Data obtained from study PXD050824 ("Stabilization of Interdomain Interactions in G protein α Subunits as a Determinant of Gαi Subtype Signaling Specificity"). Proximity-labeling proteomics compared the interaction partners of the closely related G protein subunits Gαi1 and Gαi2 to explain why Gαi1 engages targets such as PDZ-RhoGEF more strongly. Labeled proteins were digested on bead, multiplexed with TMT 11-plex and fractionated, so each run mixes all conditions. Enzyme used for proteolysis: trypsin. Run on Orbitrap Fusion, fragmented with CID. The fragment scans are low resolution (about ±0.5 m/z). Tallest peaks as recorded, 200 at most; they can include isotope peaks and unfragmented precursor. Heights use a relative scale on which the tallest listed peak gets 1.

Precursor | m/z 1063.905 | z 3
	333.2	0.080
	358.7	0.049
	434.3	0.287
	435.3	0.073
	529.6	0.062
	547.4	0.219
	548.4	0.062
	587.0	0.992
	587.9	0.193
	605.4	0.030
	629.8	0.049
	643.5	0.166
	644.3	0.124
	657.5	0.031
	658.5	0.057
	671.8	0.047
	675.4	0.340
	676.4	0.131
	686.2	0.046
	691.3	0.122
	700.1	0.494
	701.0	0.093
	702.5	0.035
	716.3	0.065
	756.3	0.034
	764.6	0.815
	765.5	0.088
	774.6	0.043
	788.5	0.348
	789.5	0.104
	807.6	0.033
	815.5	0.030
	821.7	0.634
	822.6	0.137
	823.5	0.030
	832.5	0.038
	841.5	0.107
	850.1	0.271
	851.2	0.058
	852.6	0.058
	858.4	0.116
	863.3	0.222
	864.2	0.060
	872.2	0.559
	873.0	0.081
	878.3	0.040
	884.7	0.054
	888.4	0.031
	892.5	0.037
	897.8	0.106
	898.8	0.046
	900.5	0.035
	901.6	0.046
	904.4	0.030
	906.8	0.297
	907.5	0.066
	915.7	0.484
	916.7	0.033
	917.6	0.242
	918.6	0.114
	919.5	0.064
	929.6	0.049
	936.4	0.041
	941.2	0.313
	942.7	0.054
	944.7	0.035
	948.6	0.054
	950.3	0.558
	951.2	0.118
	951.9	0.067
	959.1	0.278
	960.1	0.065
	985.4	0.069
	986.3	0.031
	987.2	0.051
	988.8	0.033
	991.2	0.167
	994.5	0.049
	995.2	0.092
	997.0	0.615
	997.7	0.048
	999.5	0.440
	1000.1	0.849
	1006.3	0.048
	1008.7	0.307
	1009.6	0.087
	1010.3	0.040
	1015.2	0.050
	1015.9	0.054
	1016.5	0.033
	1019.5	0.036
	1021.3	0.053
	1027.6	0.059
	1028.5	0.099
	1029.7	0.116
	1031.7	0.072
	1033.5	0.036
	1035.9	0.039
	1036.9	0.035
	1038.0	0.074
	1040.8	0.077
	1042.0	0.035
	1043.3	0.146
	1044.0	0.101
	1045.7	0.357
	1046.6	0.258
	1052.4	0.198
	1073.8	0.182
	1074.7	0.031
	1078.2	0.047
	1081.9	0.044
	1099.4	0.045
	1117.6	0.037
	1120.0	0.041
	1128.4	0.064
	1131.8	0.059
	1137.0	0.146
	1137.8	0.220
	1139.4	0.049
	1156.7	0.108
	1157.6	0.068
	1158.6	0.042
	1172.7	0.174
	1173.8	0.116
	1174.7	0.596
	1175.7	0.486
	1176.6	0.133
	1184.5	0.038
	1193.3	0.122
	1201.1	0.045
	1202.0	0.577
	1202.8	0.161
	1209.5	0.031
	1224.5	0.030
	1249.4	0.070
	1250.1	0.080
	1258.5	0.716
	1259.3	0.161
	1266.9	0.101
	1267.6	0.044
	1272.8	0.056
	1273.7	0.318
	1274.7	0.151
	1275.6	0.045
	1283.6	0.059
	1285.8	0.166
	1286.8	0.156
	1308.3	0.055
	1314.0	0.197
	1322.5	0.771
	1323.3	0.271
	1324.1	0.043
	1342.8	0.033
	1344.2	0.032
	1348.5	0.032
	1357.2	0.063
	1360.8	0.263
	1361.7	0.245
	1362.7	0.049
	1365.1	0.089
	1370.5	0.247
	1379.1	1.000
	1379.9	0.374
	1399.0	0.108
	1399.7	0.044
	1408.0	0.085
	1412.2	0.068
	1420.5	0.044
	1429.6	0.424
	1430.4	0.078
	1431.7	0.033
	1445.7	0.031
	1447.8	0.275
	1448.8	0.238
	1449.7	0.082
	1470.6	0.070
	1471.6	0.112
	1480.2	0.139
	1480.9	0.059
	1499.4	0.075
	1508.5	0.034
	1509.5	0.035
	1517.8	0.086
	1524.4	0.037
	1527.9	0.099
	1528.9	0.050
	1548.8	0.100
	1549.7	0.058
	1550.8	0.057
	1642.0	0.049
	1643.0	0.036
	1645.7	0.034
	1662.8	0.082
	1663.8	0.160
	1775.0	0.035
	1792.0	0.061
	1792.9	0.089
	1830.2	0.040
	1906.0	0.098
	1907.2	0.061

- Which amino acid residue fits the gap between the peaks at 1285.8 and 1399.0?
  Subtraction gives 113.2, which matches the residue mass of leucine or isoleucine (L/I) (113.1).

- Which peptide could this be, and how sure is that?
  * (+229.16)-K(+229.16)EVNQDILENTSSVEQELQITTGR	99%

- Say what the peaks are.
  333.2: y3, 434.3: y4, 547.4: y5, 675.4: y6, 788.5: y7, 917.6: y8, 1045.7: y9, 1174.7: y10, 1273.7: y11, 1360.8: y12, 1447.8: y13, 1548.8: y14, 1662.8: y15, 815.5: b3, 929.6: b4, 1172.7: b6, 587.0: b6^2, 1285.8: b7, 643.5: b7^2, 1399.0: b8, 700.1: b8^2, 1527.9: b9, 764.6: b9^2, 1642.0: b10, 821.7: b10^2, 872.2: b11^2, 915.7: b12^2, 959.1: b13^2, 1008.7: b14^2, 1137.0: b16^2, 1202.0: b17^2, 1258.5: b18^2, 1322.5: b19^2, 1379.1: b20^2, 1429.6: b21^2, 1480.2: b22^2, 900.5: y8-NH3, 1027.6: y9-H2O, 1156.7: y10-H2O, 906.8: b12-H2O^2, 950.3: b13-H2O^2, 1029.7: a5, 435.3: y4 13C, 548.4: y5 13C, 676.4: y6 13C, 789.5: y7 13C, 918.6: y8 13C, 1046.6: y9 13C, 1173.8: b6 13C, 1175.7: y10 13C, 1274.7: y11 13C, 1286.8: b7 13C, 1361.7: y12 13C, 1448.8: y13 13C, 1528.9: b9 13C, 1549.7: y14 13C, 1643.0: b10 13C

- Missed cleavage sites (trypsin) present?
  1 altogether: after K1.

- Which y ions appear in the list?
  y3, y4, y5, y6, y7, y8, y9, y10, y11, y12, y13, y14 and y15.